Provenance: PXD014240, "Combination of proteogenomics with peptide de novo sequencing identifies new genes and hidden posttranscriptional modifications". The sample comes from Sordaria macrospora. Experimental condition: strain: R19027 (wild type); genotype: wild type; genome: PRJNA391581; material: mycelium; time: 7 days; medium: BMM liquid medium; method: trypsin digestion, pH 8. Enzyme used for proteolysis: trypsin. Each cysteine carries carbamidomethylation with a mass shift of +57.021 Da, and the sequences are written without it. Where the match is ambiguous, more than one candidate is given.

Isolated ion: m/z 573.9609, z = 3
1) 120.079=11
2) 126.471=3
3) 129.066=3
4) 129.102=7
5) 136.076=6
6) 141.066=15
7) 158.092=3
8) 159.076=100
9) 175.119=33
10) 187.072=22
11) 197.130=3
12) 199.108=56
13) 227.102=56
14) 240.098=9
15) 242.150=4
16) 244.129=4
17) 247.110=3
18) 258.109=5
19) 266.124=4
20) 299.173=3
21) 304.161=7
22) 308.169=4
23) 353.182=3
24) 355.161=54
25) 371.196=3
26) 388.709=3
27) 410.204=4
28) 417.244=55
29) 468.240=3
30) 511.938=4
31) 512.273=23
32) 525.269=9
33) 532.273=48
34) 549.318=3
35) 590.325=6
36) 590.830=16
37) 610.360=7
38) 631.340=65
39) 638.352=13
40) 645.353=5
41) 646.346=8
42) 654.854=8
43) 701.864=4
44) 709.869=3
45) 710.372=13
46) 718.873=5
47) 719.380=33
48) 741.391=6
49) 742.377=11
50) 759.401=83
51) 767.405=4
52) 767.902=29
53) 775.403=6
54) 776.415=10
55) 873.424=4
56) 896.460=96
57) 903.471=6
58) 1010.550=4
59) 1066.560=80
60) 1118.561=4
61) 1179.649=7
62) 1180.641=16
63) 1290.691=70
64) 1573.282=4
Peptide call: DAPEQLGLHQVDIER
Est. probability: 99%
Modifications: none
Error: +1.2 ppm
Share of listed intensity explained: 79%
Bonds covered: 11 of 14
Measured neutral mass: 1718.861 Da
Stretches of unproven order: D1-A2, E4-Q5, G7-L8
Fragment assignments:
1) 120.079=11 n/a
2) 126.471=3 n/a
3) 129.066=3 n/a
4) 129.102=7 n/a
5) 136.076=6 n/a
6) 141.066=15 n/a
7) 158.092=3 y1-NH3
8) 159.076=100 a2
9) 175.119=33 y1
10) 187.072=22 b2
11) 197.130=3 n/a
12) 199.108=56 PE-CO internal
13) 227.102=56 PE internal
14) 240.098=9 EQ-H2O internal
15) 242.150=4 QL internal
16) 244.129=4 n/a
17) 247.110=3 n/a
18) 258.109=5 EQ internal
19) 266.124=4 HQ internal
20) 299.173=3 QLG internal
21) 304.161=7 y2
22) 308.169=4 n/a
23) 353.182=3 n/a
24) 355.161=54 PEQ internal
25) 371.196=3 y6-H2O^2
26) 388.709=3 n/a
27) 410.204=4 n/a
28) 417.244=55 y3
29) 468.240=3 n/a
30) 511.938=4 y13^3
31) 512.273=23 n/a
32) 525.269=9 y9-NH3^2
33) 532.273=48 y4
34) 549.318=3 n/a
35) 590.325=6 y10^2
36) 590.830=16 n/a
37) 610.360=7 n/a
38) 631.340=65 y5
39) 638.352=13 PEQLGL internal
40) 645.353=5 y11-H2O^2
41) 646.346=8 n/a
42) 654.854=8 n/a
43) 701.864=4 n/a
44) 709.869=3 y12-H2O^2
45) 710.372=13 y12-NH3^2
46) 718.873=5 y12^2
47) 719.380=33 n/a
48) 741.391=6 y6-H2O
49) 742.377=11 y6-NH3
50) 759.401=83 y6
51) 767.405=4 y13^2
52) 767.902=29 n/a
53) 775.403=6 n/a
54) 776.415=10 n/a
55) 873.424=4 n/a
56) 896.460=96 y7
57) 903.471=6 n/a
58) 1010.550=4 n/a
59) 1066.560=80 y9
60) 1118.561=4 n/a
61) 1179.649=7 y10
62) 1180.641=16 n/a
63) 1290.691=70 y11-NH3
64) 1573.282=4 n/a